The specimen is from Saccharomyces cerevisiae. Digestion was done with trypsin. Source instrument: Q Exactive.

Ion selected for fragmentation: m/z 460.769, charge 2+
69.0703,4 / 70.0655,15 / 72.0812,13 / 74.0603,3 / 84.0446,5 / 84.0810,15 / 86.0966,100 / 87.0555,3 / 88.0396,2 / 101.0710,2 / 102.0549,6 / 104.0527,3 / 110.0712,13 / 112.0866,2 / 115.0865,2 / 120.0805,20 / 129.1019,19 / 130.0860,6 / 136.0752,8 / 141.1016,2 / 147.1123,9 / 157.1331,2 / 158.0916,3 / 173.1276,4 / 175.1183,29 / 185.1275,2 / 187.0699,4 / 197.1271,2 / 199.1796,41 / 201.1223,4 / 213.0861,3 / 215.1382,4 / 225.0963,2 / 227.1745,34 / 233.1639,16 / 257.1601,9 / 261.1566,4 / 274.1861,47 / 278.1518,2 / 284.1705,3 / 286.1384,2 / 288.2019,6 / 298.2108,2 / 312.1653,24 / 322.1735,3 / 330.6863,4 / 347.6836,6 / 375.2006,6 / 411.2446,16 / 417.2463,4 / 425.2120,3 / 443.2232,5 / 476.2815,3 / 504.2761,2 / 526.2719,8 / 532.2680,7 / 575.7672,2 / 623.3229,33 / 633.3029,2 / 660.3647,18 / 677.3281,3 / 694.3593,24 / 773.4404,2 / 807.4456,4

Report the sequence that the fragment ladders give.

Precursor at m/z 460.769 and 2+, hence neutral mass 919.523 Da.

From the C-terminus, the y series, with water plus one proton (19.018) as its origin:
y1 175.1183: +156.1005 = R
y3 411.2446: +236.1263 = a gap (could be H + V, in either order)
y4 526.2719: +115.0273 = D
y5 623.3229: +97.0510 = P
y6 694.3593: +71.0364 = A
y7 807.4456: +113.0863 = L/I
MH+ exceeds the last y ion by 113.09, corresponding to L/I

Reading the b ions from the N-terminus, with a proton (1.007) as the start:
b2 227.1745: +226.1672 = a gap consistent with L/I + L/I
b3 298.2108: +71.0363 = A

Sequence with mass gaps: LLAPD{236.1263}R. L = Leu or Ile.

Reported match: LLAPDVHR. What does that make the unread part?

VH accounts for the 236.1263 gap (calc. 236.127).
The peptide's calculated mass is 919.524 Da.

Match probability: 95%
Annotation: P immonium 70.0655, V immonium 72.0812, L/I immonium 86.0966, D immonium 88.0396, H immonium 110.0712, R-NH3 immonium 112.0866, int. LA-CO 157.1331, y1-NH3 158.0916, y1 175.1183, int. LA 185.1275, a2 199.1796, int. PD 213.0861, b2 227.1745, b3 298.2108, y5^2 312.1653, y6^2 347.6836, y3 411.2446, y4 526.2719, y5 623.3229, y6-NH3 677.3281, y6 694.3593, y7 807.4456